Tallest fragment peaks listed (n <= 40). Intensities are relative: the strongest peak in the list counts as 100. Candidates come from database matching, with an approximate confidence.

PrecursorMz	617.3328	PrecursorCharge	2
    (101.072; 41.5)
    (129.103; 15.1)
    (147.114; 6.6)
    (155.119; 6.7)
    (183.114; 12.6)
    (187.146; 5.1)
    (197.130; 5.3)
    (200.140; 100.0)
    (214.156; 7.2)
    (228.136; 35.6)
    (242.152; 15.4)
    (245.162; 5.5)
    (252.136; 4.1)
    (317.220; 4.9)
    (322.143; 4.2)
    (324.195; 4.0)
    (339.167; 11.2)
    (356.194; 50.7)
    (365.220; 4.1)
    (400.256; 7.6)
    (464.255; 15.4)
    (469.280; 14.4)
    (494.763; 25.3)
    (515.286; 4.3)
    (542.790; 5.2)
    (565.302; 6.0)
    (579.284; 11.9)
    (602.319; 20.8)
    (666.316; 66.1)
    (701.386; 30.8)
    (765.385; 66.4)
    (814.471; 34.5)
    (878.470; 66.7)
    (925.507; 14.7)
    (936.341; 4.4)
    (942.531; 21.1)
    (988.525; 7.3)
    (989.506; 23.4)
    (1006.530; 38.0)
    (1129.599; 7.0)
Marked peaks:
- y1, 147.114
- y3, 317.220
- y4, 464.255
- y5, 579.284
- y6, 666.316
- y7, 765.385
- y8, 878.470
- y9, 1006.530
- b2, 228.136
- b3, 356.194
- b4, 469.280
- y1-H2O, 129.103
- y4-CH4SO, 400.256
- y5-CH4SO, 515.286
- y6-CH4SO, 602.319
- y7-CH4SO, 701.386
- y8-CH4SO, 814.471
- y9-CH4SO, 942.531
- y9-H2O, 988.525
- y9-NH3, 989.506
- y9-H2O(2+), 494.763
- b3-NH3, 339.167
- a2, 200.140
- int(LQ-CO), 214.156
- int(LQ), 242.152
- imm Q, 101.072
Best candidate: NLQLVSDM[Oxidation]GLK 0.99
PTMs: oxidation on M8
Monoisotopic mass: 1232.6435 Da
Precursor mass error: +6.1 ppm
Intensity explained: 89%
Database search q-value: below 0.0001
Residues whose order the peaks leave open: N1-L2, G9-L10

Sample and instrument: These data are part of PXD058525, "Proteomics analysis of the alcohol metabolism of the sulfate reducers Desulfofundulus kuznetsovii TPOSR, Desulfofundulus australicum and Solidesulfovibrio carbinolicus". Sample details: material: cells; genotype: wild type; treatment: electron donor: methanol; dose: 20 mM; medium: sulfate basal medium with cobalt and vitamin B12; time: mid-exponential phase. Proteolysis was carried out with trypsin. Spectra were acquired by HCD fragmentation; the instrument was Orbitrap Exploris 480.